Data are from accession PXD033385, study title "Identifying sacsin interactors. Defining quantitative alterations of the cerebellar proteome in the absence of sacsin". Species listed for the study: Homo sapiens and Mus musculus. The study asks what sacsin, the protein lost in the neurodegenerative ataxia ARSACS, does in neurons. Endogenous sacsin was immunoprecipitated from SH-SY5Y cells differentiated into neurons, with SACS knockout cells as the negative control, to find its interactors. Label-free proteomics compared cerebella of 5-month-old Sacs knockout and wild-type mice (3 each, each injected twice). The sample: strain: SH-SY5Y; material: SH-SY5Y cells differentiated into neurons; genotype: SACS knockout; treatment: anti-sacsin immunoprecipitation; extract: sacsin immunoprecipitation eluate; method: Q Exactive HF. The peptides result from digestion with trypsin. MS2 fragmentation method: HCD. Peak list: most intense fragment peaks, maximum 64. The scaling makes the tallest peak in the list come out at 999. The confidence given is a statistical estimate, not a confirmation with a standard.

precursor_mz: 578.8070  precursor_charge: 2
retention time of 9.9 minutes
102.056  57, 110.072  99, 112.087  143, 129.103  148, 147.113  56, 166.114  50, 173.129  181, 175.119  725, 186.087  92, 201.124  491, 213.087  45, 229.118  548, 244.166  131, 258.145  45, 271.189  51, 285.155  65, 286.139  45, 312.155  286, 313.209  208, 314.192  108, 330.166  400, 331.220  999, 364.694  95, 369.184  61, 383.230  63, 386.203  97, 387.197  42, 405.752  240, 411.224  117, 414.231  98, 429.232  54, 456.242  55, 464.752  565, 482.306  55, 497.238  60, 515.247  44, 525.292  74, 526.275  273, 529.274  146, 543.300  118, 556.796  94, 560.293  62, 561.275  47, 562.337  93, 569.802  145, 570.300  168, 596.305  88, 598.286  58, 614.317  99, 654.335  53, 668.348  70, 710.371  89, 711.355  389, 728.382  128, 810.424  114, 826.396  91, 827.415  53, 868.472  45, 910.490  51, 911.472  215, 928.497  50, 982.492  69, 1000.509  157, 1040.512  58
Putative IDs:
  VETVGQPDRR: very high, 99%
Modified residues: none
Formula: C47H81N17O17
Mass error: -0.2 ppm
Explained intensity: 75%
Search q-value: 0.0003
Neutral mass: 1155.599 Da
Order not shown by the fragments: G5-Q6, P7-D8
Peak assignments:
331.22 y2
175.12 y1
464.75 y8++
229.12 b2
201.12 a2
330.17 b3
312.16 b3-H2O
526.28 y4-NH3
911.47 y8-NH3
313.21 y2-H2O
570.30 p-NH3++
529.27 y9++
569.80 p-H2O++
112.09 immonium R-NH3
728.38 y6
543.30 y4
411.22 b4-H2O
810.42 y7-NH3
314.19 y2-NH3
614.32 b6
414.23 y7++
386.20 internal TVGQ
364.69 y6++
186.09 internal GQ
826.40 b8
710.37 y6-H2O
596.31 b6-H2O
525.29 y4-H2O
982.49 b9
285.16 internal VGQ
1040.51 y9-NH3
102.06 immonium E
456.24 y8-NH3++
429.23 b4
654.34 y5-NH3
910.49 y8-H2O
928.50 y8
213.09 internal PD
258.15 internal TVG